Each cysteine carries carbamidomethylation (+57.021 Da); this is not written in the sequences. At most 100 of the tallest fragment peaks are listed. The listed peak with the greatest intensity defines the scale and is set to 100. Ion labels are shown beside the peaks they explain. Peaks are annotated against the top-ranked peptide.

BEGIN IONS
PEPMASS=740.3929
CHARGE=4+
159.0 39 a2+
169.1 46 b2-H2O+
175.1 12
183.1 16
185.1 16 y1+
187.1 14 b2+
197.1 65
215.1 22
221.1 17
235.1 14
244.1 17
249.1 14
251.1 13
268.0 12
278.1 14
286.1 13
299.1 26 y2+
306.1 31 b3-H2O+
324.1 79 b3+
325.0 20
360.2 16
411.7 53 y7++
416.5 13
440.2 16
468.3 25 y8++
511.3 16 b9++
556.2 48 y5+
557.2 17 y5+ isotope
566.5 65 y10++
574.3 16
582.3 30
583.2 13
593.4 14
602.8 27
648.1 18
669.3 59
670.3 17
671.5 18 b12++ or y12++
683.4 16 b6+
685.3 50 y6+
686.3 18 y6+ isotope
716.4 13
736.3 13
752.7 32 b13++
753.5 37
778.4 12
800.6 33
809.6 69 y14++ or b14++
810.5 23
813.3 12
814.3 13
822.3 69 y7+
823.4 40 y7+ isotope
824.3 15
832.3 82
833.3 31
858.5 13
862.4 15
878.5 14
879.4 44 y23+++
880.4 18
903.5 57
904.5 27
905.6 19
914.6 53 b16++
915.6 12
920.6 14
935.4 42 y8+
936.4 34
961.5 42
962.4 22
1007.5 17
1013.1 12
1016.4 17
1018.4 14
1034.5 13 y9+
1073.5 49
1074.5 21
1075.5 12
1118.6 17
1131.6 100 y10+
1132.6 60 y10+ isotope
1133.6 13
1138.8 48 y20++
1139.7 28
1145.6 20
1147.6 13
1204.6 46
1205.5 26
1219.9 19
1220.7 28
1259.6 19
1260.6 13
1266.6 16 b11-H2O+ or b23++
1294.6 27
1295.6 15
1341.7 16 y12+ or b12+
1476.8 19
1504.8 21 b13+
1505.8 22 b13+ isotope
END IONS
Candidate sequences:
  EGHPVYPQLR[+10.0083]PGYIPIPVLHEGAENR[+10.0083] 0.99
Modifications: a heavy SILAC label on R10 and a heavy SILAC label on R26
Theoretical neutral mass: 2957.5415 Da
Matched intensity: 45%
Backbone bonds with an ion: 13 of 25
Source protein: BAG family molecular chaperone regulator 3 (BAG3, O95817)
Protein positions: 81-106
Neutral mass: 2957.542 Da
Order not shown by the fragments: E1-G2, P4-Y6, P7-L9, R10-Y13, I14-I16, G22-E24

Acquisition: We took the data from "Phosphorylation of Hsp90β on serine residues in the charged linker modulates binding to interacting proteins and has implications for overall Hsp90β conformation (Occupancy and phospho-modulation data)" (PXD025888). Sample source (organism): Homo sapiens. Mass spectrometer: Orbitrap Fusion. Expect fragment mass errors of up to 0.5 m/z.